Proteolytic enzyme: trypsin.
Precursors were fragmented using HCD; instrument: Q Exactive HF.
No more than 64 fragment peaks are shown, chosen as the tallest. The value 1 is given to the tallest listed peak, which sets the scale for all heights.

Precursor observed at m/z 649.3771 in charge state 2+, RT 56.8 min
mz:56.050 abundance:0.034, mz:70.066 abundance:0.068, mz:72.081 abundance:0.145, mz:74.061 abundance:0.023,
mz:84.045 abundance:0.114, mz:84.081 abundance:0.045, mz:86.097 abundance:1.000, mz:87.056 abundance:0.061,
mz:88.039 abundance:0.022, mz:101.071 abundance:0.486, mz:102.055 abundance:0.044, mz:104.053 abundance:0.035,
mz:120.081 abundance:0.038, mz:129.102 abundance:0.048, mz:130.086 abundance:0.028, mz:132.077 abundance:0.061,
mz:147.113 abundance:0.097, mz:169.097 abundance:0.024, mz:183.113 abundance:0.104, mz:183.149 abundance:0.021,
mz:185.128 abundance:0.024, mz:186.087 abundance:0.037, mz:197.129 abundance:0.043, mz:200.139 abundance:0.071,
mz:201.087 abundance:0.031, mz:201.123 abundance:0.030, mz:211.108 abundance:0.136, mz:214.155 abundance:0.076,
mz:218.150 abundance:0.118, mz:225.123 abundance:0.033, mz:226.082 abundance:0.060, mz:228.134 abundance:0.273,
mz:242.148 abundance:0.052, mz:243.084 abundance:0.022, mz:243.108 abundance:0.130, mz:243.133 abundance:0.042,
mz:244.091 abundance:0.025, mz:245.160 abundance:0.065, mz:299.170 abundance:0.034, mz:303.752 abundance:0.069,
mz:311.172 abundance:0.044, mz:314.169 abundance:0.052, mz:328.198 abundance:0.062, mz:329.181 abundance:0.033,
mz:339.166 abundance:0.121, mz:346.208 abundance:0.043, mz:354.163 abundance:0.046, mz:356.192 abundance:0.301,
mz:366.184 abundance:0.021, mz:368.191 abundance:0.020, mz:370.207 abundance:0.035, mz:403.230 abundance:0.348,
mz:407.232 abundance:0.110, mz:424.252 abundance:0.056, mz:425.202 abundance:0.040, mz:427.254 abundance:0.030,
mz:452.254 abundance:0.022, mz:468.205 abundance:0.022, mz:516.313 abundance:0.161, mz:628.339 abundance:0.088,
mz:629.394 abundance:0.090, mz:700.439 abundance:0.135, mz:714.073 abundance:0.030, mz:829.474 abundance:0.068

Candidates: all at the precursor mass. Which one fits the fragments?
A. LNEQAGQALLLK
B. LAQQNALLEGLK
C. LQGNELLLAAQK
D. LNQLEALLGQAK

D, peptide LNQLEALLGQAK. Matching the b and y ions to the spectrum gives 2 for A, 2 for B, 4 for C and 10 for D.

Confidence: secure, 99%
Peak assignments: 84.05 (imm E-H2O) | 84.08 (imm K-NH3) | 86.10 (imm L/I) | 87.06 (imm N) | 101.07 (imm Q) | 102.06 (imm E) | 129.10 (y1-H2O+) | 130.09 (y1-NH3+) | 147.11 (y1+) | 185.13 (internal AL) | 186.09 (internal GQ) | 200.14 (a2+) | 201.09 (internal EA) | 201.12 (y2-NH3+) | 211.11 (b2-NH3+) | 214.16 (internal QL-CO) | 218.15 (y2+) | 225.12 (internal LE-H2O) | 228.13 (b2+) | 242.15 (internal QL) | 243.11 (internal NQ) | 243.13 (internal LE) | 299.17 (internal LGQ) | 314.17 (internal LEA) | 328.20 (a3+) | 329.18 (y3-NH3+) | 339.17 (b3-NH3+) | 346.21 (y3+) | 356.19 (b3+) | 370.21 (internal LGQA) | 403.23 (y4+) | 427.25 (internal LEAL) | 452.25 (b4-NH3+) | 516.31 (y5+) | 629.39 (y6+) | 700.44 (y7+) | 829.47 (y8+)